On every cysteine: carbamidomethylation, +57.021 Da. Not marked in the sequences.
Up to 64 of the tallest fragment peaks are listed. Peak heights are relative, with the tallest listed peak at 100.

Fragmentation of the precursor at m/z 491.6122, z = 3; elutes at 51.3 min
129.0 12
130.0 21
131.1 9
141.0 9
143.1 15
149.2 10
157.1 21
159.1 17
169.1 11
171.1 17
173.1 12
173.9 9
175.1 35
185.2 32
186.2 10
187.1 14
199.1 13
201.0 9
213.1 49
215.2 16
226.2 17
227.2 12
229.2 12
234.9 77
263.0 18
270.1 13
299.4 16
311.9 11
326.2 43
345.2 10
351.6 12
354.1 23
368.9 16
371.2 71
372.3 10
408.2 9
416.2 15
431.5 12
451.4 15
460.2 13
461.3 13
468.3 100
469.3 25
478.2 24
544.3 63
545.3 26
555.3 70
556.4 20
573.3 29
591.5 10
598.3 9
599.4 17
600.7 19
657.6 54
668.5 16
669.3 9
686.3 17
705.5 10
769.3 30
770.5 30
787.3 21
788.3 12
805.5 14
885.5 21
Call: ENPHILTLSPPVR, firm
Modified residues: none
Precursor error: +0.0 ppm
Neutral mass: 1471.815 Da
Peaks accounted for: y1 = 175.1, y3 = 371.2, y4 = 468.3, y4++ = 234.9, y5 = 555.3, y7 = 769.3, b4 = 478.2, b7 = 805.5, y1-H2O = 157.1, b5-H2O = 573.3, b6-H2O = 686.3, b4-H2O or b8++ = 460.2, y3 M+1 = 372.3, y4 M+1 = 469.3, y5 M+1 = 556.4

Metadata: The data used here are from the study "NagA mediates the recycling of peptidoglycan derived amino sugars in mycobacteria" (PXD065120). Sample: Mycolicibacterium smegmatis. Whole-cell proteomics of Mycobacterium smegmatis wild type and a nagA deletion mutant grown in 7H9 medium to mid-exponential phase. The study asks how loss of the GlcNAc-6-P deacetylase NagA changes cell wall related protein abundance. Sample details: material: whole cells; medium: Middlebrook 7H9; time: mid-exponential phase (OD600 0.8); genotype: nagA deletion mutant. The digestion used trypsin. The instrument used was Orbitrap Fusion. Fragments were measured at unit resolution, so match them within 0.5 m/z.